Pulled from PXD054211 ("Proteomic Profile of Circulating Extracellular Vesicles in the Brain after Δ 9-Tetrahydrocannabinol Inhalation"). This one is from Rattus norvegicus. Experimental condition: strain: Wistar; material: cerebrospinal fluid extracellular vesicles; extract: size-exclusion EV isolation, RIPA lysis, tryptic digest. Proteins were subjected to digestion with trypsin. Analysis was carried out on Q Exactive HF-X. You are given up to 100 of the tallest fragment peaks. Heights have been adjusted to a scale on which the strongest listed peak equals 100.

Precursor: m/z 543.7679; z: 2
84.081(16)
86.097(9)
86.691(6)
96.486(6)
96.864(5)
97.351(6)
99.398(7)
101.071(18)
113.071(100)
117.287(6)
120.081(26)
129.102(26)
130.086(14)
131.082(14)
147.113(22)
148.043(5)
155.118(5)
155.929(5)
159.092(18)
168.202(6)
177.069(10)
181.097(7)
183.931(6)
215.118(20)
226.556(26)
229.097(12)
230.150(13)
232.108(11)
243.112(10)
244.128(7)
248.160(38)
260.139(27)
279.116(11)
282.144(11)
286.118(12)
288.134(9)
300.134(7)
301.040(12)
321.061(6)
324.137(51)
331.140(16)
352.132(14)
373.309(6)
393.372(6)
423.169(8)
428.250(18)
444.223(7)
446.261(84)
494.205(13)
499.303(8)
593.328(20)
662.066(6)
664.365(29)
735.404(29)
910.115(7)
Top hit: [+57.0215]-M[+15.9949]FAAFPTTK
P(correct): 70%
Peak annotations: 84.081 -> K-NH3 immonium; 120.081 -> F immonium; 129.102 -> y1-H2O; 130.086 -> y1-NH3; 147.113 -> y1; 177.069 -> a1; 215.118 -> y4-NH3(2+); 230.150 -> y2-H2O; 248.160 -> y2; 288.134 -> b2-CH4SO; 324.137 -> a2; 352.132 -> b2; 423.169 -> b3; 428.250 -> y4-H2O; 446.261 -> y4; 494.205 -> b4; 593.328 -> y5; 664.365 -> y6; 735.404 -> y7